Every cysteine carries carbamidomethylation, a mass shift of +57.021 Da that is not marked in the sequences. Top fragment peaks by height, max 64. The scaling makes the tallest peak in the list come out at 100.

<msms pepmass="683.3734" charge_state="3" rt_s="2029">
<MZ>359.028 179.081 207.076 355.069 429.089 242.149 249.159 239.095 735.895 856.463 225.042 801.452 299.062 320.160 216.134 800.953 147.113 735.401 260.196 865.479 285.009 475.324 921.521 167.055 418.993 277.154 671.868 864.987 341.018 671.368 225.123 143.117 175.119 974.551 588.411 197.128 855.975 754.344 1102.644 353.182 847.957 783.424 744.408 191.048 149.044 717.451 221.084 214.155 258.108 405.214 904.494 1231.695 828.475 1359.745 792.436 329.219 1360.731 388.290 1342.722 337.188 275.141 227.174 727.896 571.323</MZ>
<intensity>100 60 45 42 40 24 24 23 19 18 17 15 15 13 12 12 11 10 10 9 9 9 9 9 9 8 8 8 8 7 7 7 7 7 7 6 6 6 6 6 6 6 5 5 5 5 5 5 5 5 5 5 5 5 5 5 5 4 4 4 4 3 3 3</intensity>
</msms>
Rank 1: [Carbamyl]-YLQLQQEKEQELSKLK
Confidence: 99%
Modifications: carbamylation on the N-terminus; Monoisotopic mass: 2047.0950 Da; Matched intensity: 41%; Backbone bonds with an ion: 14 of 15; Protein's organism: Homo sapiens
Identified fragments:
m/z 147.113: y1
m/z 179.081: a1
m/z 207.076: b1
m/z 260.196: y2
m/z 320.160: b2
m/z 329.219: int(LSK)
m/z 388.290: y3
m/z 475.324: y4
m/z 588.411: y5
m/z 671.368: y11-H2O++
m/z 671.868: y11-NH3++
m/z 717.451: y6
m/z 735.401: y12-H2O++
m/z 735.895: y12-NH3++
m/z 744.408: y12++
m/z 792.436: y13-NH3++
m/z 800.953: y13++
m/z 801.452: y13++ isotope
m/z 828.475: y7-NH3
m/z 855.975: y14-H2O++
m/z 856.463: y14-NH3++
m/z 864.987: y14++
m/z 921.521: y15++
m/z 974.551: y8
m/z 1102.644: y9
m/z 1231.695: y10
m/z 1342.722: y11-NH3
m/z 1359.745: y11

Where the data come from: Origin (species): Homo sapiens. The sample: material: lung tissue; clinical group: lung squamous cell carcinoma tumor; method: label-free LC-MS/MS, Q Exactive, basic reversed-phase fractionation; fraction: bRPLC fraction 04. Digestion was done with trypsin. Ion dissociation was performed by HCD.